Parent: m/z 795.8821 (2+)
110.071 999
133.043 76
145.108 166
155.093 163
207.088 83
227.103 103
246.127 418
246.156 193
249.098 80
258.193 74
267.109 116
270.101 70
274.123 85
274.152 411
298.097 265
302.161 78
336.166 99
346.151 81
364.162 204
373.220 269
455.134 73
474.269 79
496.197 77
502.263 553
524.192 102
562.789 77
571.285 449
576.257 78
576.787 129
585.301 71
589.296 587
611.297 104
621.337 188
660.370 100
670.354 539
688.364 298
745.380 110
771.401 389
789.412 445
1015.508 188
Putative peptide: (itraq4)-EVESVTPEHC(cam)IF
Probability correct: 99%
PTMs: an iTRAQ 4-plex tag on the N-terminus and carbamidomethylation on C10; Formula: C67[13C]3H107N16[15N]O23S; Calculated mass: 1589.7517 Da; Precursor error: -1.3 ppm; Backbone bonds with an ion: 8 of 11; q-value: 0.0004; From protein: Trifunctional enzyme subunit alpha, mitochondrial (Hadha, Q8BMS1); Location: 461-472; Residues whose order the peaks leave open: P7-E8, C10-F12
Fragment assignments:
110.071 Imm-H
589.296 b4
502.263 b3
670.354 b5-H2O
571.285 b4-H2O
789.412 b6
246.127 int. C(cam)I-CO
274.152 b1
771.401 b6-H2O
688.364 b5
373.220 b2
298.097 int. HC(cam)
364.162 int. PEH
246.156 a1
1015.508 b8
145.108 cleaved tag
576.787 b9²⁺
267.109 int. EH
227.103 int. PE
524.192 int. PEHC(cam)
660.370 a5
274.123 int. C(cam)I
346.151 int. PEH-H2O
249.098 int. EH-H2O
474.269 a3
576.257 y4
133.043 Imm-C(cam)
270.101 int. HC(cam)-CO

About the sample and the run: The origin of the sample is Mus musculus. The sample: material: sperm; itraq mix: Cmtm4 knockout and wild type. Enzyme used for proteolysis: trypsin. Which instrument? Q Exactive.